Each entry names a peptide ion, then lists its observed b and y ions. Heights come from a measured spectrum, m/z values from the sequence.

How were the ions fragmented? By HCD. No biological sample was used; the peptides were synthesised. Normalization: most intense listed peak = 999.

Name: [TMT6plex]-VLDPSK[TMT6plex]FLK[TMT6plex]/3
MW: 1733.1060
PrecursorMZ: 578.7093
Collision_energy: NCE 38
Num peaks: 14
329.239 100 b1
376.276 60 y1
442.323 50 b2
489.360 40 y2
497.347 20 y4²⁺
540.863 20 y5²⁺
549.850 30 b6²⁺
557.350 509 b3
589.389 999 y6²⁺
623.384 20 b7²⁺
636.428 40 y3
646.903 40 y7²⁺
679.926 20 b8²⁺
703.445 70 y8²⁺

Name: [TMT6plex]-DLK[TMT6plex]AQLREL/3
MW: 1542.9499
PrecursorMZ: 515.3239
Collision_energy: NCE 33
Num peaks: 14
132.102 135 y1
261.145 27 y2
345.197 486 b1
408.273 270 b3²⁺
417.246 54 y3
443.792 297 b4²⁺
458.281 81 b2
507.821 999 b5²⁺
530.330 54 y4
543.845 189 y7²⁺
564.363 378 b6²⁺
600.387 486 y8²⁺
658.388 378 y5
729.425 81 y6

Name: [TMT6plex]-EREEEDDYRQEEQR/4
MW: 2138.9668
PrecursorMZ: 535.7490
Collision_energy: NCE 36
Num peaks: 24
175.119 50 y1
258.161 20 b2²⁺
303.178 130 y2
322.682 10 b3²⁺
359.213 10 b1
387.203 30 b4²⁺
432.220 30 y3
451.724 30 b5²⁺
484.558 30 b9³⁺
504.746 969 y7²⁺
509.238 170 b6²⁺
527.244 20 b10³⁺
561.263 50 y4
562.260 70 y8²⁺
566.751 999 b7²⁺
570.259 50 b11³⁺
613.273 110 b12³⁺
619.773 30 y9²⁺
648.283 30 b8²⁺
655.959 40 b13³⁺
684.295 50 y10²⁺
689.321 60 y5
748.816 20 y11²⁺
813.337 10 y12²⁺

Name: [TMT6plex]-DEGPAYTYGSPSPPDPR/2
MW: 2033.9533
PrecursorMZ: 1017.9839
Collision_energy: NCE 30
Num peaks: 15
175.119 40 y1
272.172 999 y2
345.197 50 b1
474.240 50 b2
531.261 30 b3
581.304 10 y5
699.351 30 b5
765.389 10 y7
862.414 30 b6
963.462 20 b7
1126.525 20 b8
1183.547 10 b9
1270.579 40 b10
1454.664 20 b12
1763.796 90 b15

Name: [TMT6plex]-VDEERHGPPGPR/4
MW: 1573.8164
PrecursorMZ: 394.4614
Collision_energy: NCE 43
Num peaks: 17
175.119 330 y1
213.627 30 y4²⁺
262.153 30 y5²⁺
272.172 140 y2
329.193 250 y3
329.239 180 b1
332.508 90 b6³⁺
426.246 999 y4
429.730 470 b5²⁺
444.266 509 b2
498.259 90 b6²⁺
523.299 40 y5
526.770 150 b7²⁺
573.308 240 b3
580.320 20 y6
702.351 130 b4
858.452 30 b5

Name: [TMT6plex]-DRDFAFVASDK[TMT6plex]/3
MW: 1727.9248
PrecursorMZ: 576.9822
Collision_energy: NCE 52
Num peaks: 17
251.153 200 b2²⁺
308.666 999 b3²⁺
345.197 220 b1
376.276 420 y1
382.200 150 b4²⁺
417.719 120 b5²⁺
491.253 30 b6²⁺
491.303 60 y2
501.298 50 b2
540.787 10 b7²⁺
578.335 80 y3
616.325 60 b3
649.372 80 y4
748.440 10 y5
763.394 50 b4
834.431 60 b5
981.499 30 b6

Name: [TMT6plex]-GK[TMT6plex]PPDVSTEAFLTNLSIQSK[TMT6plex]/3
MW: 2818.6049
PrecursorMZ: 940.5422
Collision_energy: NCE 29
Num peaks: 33
376.276 310 y1
463.308 310 y2
477.295 655 b5²⁺
526.829 86 b6²⁺
570.345 86 b7²⁺
591.366 431 y3
620.869 121 b8²⁺
644.450 155 b2
685.390 517 b9²⁺
704.450 276 y4
720.909 964 b10²⁺
791.482 775 y5
794.443 999 b11²⁺
850.985 586 b12²⁺
901.509 344 b13²⁺
904.567 224 y6
953.582 86 b5
958.530 327 b14²⁺
1015.072 327 b15²⁺
1018.609 344 y7
1052.651 34 b6
1058.588 103 b16²⁺
1119.657 500 y8
1139.682 17 b7
1179.159 52 b18²⁺
1232.741 190 y9
1369.773 69 b9
1379.810 103 y10
1440.810 103 b10
1450.847 52 y11
1587.878 69 b11
1700.962 34 b12
1867.037 52 y15

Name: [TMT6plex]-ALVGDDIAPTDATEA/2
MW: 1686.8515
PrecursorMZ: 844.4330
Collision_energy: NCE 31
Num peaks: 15
219.098 20 y2
301.207 30 b1
320.145 40 y3
414.291 50 b2
513.360 90 b3
685.408 80 b5
704.310 150 y7
775.347 30 y8
800.435 340 b6
913.519 350 b7
984.556 999 b8
1182.657 30 b10
1297.684 60 b11
1368.721 40 b12
1469.769 10 b13

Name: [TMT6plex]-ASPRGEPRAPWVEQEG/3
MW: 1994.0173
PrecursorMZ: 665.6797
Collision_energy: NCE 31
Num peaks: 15
205.082 62 y2
301.207 62 b1
321.200 125 b4²⁺
333.140 83 y3
349.711 62 b5²⁺
388.239 62 b2
414.232 999 b6²⁺
540.809 166 b8²⁺
576.328 62 b9²⁺
717.894 83 b11²⁺
767.428 104 b12²⁺
827.457 42 b6
831.949 166 b13²⁺
895.979 42 b14²⁺
1168.575 166 y10

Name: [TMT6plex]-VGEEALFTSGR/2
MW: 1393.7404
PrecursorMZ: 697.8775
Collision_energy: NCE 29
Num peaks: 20
175.119 380 y1
232.140 95 y2
319.172 95 y3
329.239 999 b1
386.260 190 b2
420.220 143 y4
515.303 476 b3
567.289 190 y5
644.345 523 b4
680.373 190 y6
715.382 666 b5
751.410 523 y7
828.466 714 b6
880.452 333 y8
975.535 285 b7
1009.495 48 y9
1066.516 666 y10
1076.583 143 b8
1163.615 48 b9
1220.636 95 b10

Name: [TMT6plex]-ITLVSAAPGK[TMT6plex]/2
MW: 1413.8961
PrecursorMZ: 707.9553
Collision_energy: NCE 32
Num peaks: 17
343.254 370 b1
376.276 90 y1
433.297 30 y2
444.302 250 b2
530.350 999 y3
557.386 390 b3
601.387 310 y4
656.454 410 b4
672.424 170 y5
743.486 220 b5
759.456 529 y6
814.524 240 b6
858.525 250 y7
885.561 450 b7
971.609 110 y8
1039.635 10 b9
1072.656 270 y9

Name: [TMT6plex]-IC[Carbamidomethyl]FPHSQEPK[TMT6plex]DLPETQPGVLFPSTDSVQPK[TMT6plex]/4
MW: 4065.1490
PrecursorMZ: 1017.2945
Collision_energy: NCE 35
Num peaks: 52
343.254 50 b1
376.276 140 y1
442.736 50 b5²⁺
473.328 999 y2
486.252 20 b6²⁺
503.285 70 b2
550.281 40 b7²⁺
594.327 120 y9²⁺
599.983 110 b11³⁺
601.387 210 y3
614.803 110 b8²⁺
637.678 140 b12³⁺
650.353 150 b3
667.861 60 y10²⁺
670.029 30 b13³⁺
700.456 80 y4
713.043 100 b14³⁺
746.726 110 b15³⁺
747.406 30 b4
787.488 150 y5
789.412 450 b16³⁺
821.763 30 b17³⁺
840.770 340 b18³⁺
841.958 40 b10²⁺
850.975 30 y14²⁺
873.793 150 b19³⁺
884.465 80 b5
899.472 490 b11²⁺
902.514 90 y6
911.488 40 b20³⁺
956.014 330 b12²⁺
960.510 10 b21³⁺
971.497 30 b6
1003.562 60 y7
1004.540 30 b13²⁺
1055.555 30 b24³⁺
1069.061 180 b14²⁺
1090.594 80 y8
1099.556 30 b7
1119.585 140 b15²⁺
1139.608 20 y27³⁺
1183.614 539 b16²⁺
1187.647 699 y9
1188.631 250 y28³⁺
1228.598 100 b8
1260.651 110 b18²⁺
1310.186 110 b19²⁺
1334.715 120 y10
1366.728 80 b20²⁺
1447.799 50 y11
1700.942 10 y14
1797.936 10 b11